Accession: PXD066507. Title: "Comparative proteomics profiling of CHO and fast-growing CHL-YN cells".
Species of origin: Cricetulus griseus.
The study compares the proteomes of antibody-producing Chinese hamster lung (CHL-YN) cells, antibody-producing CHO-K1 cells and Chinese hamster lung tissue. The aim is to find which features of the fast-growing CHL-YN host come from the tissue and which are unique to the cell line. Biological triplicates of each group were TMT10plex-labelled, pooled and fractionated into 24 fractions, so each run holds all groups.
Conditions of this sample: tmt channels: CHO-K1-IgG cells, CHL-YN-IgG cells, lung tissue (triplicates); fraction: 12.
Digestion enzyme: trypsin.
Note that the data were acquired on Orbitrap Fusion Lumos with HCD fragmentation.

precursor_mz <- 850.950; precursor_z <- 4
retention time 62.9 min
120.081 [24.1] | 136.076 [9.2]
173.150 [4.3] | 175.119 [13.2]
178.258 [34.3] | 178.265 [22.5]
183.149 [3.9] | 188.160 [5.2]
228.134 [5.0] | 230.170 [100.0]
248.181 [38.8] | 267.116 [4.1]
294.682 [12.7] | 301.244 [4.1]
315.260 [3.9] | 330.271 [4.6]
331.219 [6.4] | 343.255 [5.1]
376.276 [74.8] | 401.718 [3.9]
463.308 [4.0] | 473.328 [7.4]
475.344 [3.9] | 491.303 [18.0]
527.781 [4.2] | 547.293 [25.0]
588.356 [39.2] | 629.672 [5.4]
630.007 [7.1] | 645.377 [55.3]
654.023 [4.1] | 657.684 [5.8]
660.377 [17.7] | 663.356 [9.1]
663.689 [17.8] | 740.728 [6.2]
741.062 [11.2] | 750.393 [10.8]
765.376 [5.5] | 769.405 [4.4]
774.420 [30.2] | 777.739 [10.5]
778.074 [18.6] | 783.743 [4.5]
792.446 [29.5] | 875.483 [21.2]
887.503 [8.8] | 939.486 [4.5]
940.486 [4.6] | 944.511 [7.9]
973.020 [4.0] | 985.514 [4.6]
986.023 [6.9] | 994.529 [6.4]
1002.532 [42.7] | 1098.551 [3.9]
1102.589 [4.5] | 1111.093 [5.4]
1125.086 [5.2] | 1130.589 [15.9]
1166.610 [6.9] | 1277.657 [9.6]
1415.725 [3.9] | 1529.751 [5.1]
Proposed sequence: [TMT6plex]-TSELNLDQFHDK[TMT6plex]TPYTIM[Oxidation]FGPDK[TMT6plex] (99%)
Mods: a TMT 6/10/11-plex tag on the N-terminus, a TMT 6/10/11-plex tag on K12, oxidation on M18 and a TMT 6/10/11-plex tag on K23 | Theoretical neutral mass: 3399.7629 Da | Matched intensity: 70% | Backbone bonds with an ion: 18 of 22 | Precursor neutral mass: 3399.771 Da | Residues the ladder does not order: S2-E3, H10-D11, P14-T16
Fragment matches:
230.17 → whole tag
376.28 → y1
645.38 → y4
1002.53 → b7
588.36 → y3
774.42 → b5
792.45 → y5
547.29 → b3
120.08 → imm. F
875.48 → y6-CH4SO
491.30 → y2
663.69 → b13+++ iso1
660.38 → b4
1130.59 → b8
294.68 → y3++
1277.66 → b9
136.08 → imm. Y
663.36 → b13+++
887.50 → b6
630.01 → b12+++ iso1
986.02 → b13-NH3++
994.53 → b13++
331.22 → b1
765.38 → b11++
629.67 → b12+++
1529.75 → b11
228.13 → internal LN
940.49 → y6 iso1
985.51 → b7-NH3
939.49 → y6
1102.59 → a8
783.74 → b16+++